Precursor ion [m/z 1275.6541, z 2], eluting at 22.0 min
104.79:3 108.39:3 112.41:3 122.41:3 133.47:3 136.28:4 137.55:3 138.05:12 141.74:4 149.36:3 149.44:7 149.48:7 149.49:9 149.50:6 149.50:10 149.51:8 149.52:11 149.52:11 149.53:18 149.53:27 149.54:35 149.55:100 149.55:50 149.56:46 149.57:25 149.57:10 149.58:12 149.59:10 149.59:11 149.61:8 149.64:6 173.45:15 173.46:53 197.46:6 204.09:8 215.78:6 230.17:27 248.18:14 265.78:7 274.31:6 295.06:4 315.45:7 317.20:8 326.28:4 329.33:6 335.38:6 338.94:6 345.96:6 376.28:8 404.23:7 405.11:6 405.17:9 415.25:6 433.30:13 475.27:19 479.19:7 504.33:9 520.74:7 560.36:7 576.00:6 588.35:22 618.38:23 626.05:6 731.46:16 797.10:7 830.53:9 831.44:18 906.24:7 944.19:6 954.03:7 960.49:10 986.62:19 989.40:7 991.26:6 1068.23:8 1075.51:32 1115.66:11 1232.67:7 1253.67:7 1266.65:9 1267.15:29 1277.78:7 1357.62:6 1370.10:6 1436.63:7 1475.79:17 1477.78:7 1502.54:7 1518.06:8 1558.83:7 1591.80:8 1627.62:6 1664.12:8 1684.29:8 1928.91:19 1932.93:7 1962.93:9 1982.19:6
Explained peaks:
| m/z | ion |
|---|---|
| 376.28 | y1 |
| 433.30 | y2 |
| 504.33 | y3 |
| 618.38 | y4 |
| 731.46 | y5 |
| 830.53 | y6 |
| 986.62 | y8 |
| 1115.66 | y9 |
| 1475.79 | y13 |
| 1962.93 | y17 |
| 317.20 | b1 |
| 404.23 | b2 |
| 475.27 | b3 |
| 588.35 | b4 |
| 831.44 | b6 |
| 960.49 | b7 |
| 1075.51 | b8 |
| 1932.93 | b17 |
| 560.36 | a4 |
| 1266.65 | prec-H2O++ |
| 1267.15 | prec-NH3++ |
| 230.17 | whole tag |
Candidates: {"[TMT6plex]-SSAINEEDGSSEEGVVINAGK[TMT6plex]": "99%"}
Calculated monoisotopic mass: 2549.2863 Da
Matched intensity: 28%
Backbone bonds with an ion: 15 of 20
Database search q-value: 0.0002
Protein match: Protein MENT (MENT, Q9BUN1)
Location: 97-117
Residues the ladder does not order: N5-E6, G9-E12, G14-V15

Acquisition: Species sampled: Homo sapiens. The sample: material: sperm from semen; clinical group: normal. Proteolysis was carried out with trypsin. The measurements used Orbitrap Fusion as the mass spectrometer and HCD for fragmentation.